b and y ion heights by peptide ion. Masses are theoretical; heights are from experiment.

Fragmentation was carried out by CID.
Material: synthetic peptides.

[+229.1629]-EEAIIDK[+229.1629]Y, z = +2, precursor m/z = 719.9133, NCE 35
359.213 10 b1
488.255 21 b2
539.339 100 y2
540.811 18 y7^2+
559.292 22 b3
629.376 54 b7^2+
654.366 17 y3
672.377 26 b4
767.450 21 y4
785.461 14 b5
880.534 12 y5
900.488 91 b6
951.571 21 y6
1080.614 12 y7

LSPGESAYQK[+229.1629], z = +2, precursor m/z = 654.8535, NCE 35
201.123 3 b2
355.198 3 b4
376.276 83 y1
477.758 5 y6^2+
484.240 22 b5
504.334 97 y2
506.269 5 y7^2+
554.795 7 y8^2+
571.272 13 b6
598.311 60 y9^2+
642.309 50 b7
667.398 100 y3
738.435 33 y4
805.373 42 b8
825.467 73 y5
933.431 38 b9
954.509 8 y6
1011.531 8 y7
1108.584 13 y8

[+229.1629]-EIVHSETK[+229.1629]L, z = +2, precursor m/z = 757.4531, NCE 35
359.213 42 b1
360.229 5 y4^2+
462.753 2 b6^2+
472.297 68 b2
489.360 13 y2
513.277 2 b7^2+
521.808 4 y7^2+
571.365 77 b3
578.350 3 y8^2+
590.407 37 y3
691.906 67 b8^2+
708.424 47 b4
719.450 22 y4
795.456 12 b5
806.482 68 y5
924.499 24 b6
943.541 100 y6
1025.547 8 b7
1042.609 52 y7
1155.693 22 y8

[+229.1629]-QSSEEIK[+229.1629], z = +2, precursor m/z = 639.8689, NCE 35
358.229 41 b1
376.276 82 y1
417.742 4 y5^2+
445.261 43 b2
461.258 2 y6^2+
489.360 65 y2
532.293 25 b3
618.402 100 y3
661.335 40 b4
747.445 18 y4
790.378 79 b5
834.477 45 y5
903.462 47 b6
921.509 100 y6

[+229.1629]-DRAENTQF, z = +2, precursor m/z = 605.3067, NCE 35
294.145 5 y2
345.197 30 b1
351.193 25 b4^2+
395.193 5 y3
408.214 23 b5^2+
433.212 4 y7^2+
458.738 37 b6^2+
501.298 46 b2
509.235 72 y4
522.767 100 b7^2+
572.335 19 b3
701.378 14 b4
815.421 9 b5
865.416 25 y7
916.469 7 b6
1044.527 7 b7

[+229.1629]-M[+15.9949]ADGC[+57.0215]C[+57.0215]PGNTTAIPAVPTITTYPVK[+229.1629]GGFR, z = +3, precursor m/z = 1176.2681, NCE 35
377.206 2 b1
379.209 1 y3
436.230 2 y4
448.243 2 b2
495.308 1 y7^2+
563.270 11 b3
576.840 3 y8^2+
627.364 1 y9^2+
677.888 6 y10^2+
734.430 3 y11^2+
780.322 9 b5
784.954 2 y12^2+
833.480 55 y13^2+
883.014 11 y14^2+
892.557 2 y6
940.352 36 b6
967.059 100 y16^2+
989.609 12 y7
1023.601 9 y17^2+
1037.405 4 b7
1059.120 7 y18^2+
1094.427 5 b8
1109.643 5 y19^2+
1152.673 8 y8
1208.470 8 b9
1245.700 2 y22^2+
1253.720 6 y9
1294.226 10 y23^2+
1309.517 3 b10
1354.768 14 y10
1374.241 7 y24^2+
1410.565 5 b11
1454.257 3 y25^2+
1467.852 4 y11
1481.602 17 b12
1482.767 44 y26^2+
1568.900 4 y12
1574.798 3 b26^2+
1594.686 56 b13
1665.953 84 y13
1676.843 7 b28^2+
1691.739 2 b14
1762.776 1 b15
1765.021 4 y14
1836.058 2 y15
1861.844 14 b16
1933.111 52 y16

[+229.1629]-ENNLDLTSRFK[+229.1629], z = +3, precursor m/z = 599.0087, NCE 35
359.213 1 b1
376.276 4 y1
383.742 1 y4^2+
473.256 1 b2
490.808 100 y6^2+
523.344 7 y2
548.322 1 y7^2+
587.299 3 b3
636.841 5 b9^2+
661.885 3 y9^2+
700.383 2 b4
710.375 1 b10^2+
718.907 3 y10^2+
815.410 37 b5
928.494 2 b6